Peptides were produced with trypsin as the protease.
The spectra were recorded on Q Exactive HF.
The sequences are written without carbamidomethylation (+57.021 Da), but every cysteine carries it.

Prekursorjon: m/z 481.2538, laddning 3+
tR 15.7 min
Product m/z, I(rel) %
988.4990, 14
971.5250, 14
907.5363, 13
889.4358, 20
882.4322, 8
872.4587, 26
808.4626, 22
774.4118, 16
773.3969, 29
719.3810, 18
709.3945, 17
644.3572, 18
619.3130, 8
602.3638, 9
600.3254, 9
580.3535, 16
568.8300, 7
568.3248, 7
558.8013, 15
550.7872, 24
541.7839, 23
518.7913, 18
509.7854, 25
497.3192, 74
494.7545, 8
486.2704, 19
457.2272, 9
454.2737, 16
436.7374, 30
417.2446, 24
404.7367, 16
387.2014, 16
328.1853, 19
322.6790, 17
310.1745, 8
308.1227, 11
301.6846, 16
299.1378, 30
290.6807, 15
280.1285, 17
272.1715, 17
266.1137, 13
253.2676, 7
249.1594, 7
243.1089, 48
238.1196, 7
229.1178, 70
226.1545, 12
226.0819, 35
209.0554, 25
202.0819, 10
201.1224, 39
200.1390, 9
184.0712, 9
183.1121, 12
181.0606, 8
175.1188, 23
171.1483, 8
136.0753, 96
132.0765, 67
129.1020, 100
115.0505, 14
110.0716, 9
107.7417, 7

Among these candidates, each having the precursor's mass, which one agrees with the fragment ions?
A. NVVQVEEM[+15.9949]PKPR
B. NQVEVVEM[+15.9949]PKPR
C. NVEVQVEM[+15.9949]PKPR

B - NQVEVVEM[+15.9949]PKPR. Match counts for b and y ions: 8 for A, 15 for B and 10 for C.

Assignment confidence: 99%
Matched peaks:
175.1188 → y1+
226.0819 → b2-NH3+
243.1089 → b2+
249.1594 → y4++
272.1715 → y2+
290.6807 → y5-CH4SO++
310.1745 → int(VEV-H2O)
322.6790 → y5++
328.1853 → int(VEV)
387.2014 → y6++
404.7367 → y7-CH4SO++
436.7374 → y7++
454.2737 → y8-CH4SO++
457.2272 → int(EVVE)
486.2704 → y8++
497.3192 → y4+
518.7913 → y9-CH4SO++
541.7839 → y9-H2O++
550.7872 → y9++
568.3248 → y10-CH4SO++
568.8300 → y10-CH4SO++ 13C
580.3535 → y5-CH4SO+
600.3254 → y10++
644.3572 → y5+
709.3945 → y6-CH4SO+
773.3969 → y6+
808.4626 → y7-CH4SO+
872.4587 → y7+
907.5363 → y8-CH4SO+
971.5250 → y8+
Likely interfering peptide: YYKVDGDGKIER (3+), giving y3+ 417.2446, y5+ 602.3638, y7+ 774.4118, y8+ 889.4358, y9+ 988.4990